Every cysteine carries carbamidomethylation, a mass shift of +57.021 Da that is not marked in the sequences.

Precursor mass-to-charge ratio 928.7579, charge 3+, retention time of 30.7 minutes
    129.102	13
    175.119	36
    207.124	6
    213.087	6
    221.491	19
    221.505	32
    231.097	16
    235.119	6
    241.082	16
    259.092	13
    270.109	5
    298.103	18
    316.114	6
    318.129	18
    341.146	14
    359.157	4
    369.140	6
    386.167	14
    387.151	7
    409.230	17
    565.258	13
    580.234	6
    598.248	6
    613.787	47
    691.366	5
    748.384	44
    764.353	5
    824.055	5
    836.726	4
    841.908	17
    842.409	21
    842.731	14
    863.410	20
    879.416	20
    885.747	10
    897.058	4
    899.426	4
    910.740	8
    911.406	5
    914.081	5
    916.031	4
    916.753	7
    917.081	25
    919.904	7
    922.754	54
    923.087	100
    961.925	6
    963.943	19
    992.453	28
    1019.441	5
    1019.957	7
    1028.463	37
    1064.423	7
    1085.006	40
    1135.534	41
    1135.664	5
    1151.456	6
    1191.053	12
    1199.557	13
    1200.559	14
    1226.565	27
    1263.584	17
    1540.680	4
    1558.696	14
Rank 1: EEGAQTLEEDRAQTPHEDGGPQPHR 0.99
Molecular formula: C113H174N38O45 | Theoretical neutral mass: 2783.2495 Da | Precursor error: +0.8 ppm | Source protein: E3 ubiquitin-protein ligase TRIM56 (TRIM56, Q9BRZ2) | Protein's organism: Homo sapiens | Measured neutral mass: 2783.252 Da
Annotated peaks:
    129.102	13 ?
    175.119	36 y1
    207.124	6 internal PH-28
    213.087	6 ?
    221.491	19 ?
    221.505	32 ?
    231.097	16 a2
    235.119	6 internal PH
    241.082	16 b2-18
    259.092	13 b2
    270.109	5 ?
    298.103	18 b3-18
    316.114	6 b3
    318.129	18 ?
    341.146	14 ?
    359.157	4 a4
    369.140	6 b4-18
    386.167	14 internal EGAQ
    387.151	7 b4
    409.230	17 y3
    565.258	13 y10^2+
    580.234	6 ?
    598.248	6 b6-18
    613.787	47 y11^2+
    691.366	5 y6
    748.384	44 y7
    764.353	5 ?
    824.055	5 ?
    836.726	4 ?
    841.908	17 y15^2+
    842.409	21 y15^2+ iso1
    842.731	14 y23^3+
    863.410	20 y8
    879.416	20 ?
    885.747	10 y24^3+
    897.058	4 ?
    899.426	4 y16^2+
    910.740	8 ?
    911.406	5 ?
    914.081	5 ?
    916.031	4 ?
    916.753	7 ?
    917.081	25 ?
    919.904	7 ?
    922.754	54 precursor-18^3+
    923.087	100 precursor-17^3+
    961.925	6 ?
    963.943	19 y17^2+
    992.453	28 y9
    1019.441	5 ?
    1019.957	7 y18-17^2+
    1028.463	37 y18^2+
    1064.423	7 ?
    1085.006	40 y19^2+
    1135.534	41 y20^2+
    1135.664	5 ?
    1151.456	6 ?
    1191.053	12 y21-17^2+
    1199.557	13 y21^2+
    1200.559	14 ?
    1226.565	27 y11
    1263.584	17 y23^2+
    1540.680	4 b14-18
    1558.696	14 b14

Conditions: The sample was sourced from Homo sapiens. Recorded for this sample: material: kidney tissue; method: LC-MS/MS, Q Exactive HF. Proteins were digested with trypsin. How were the ions fragmented? By HCD.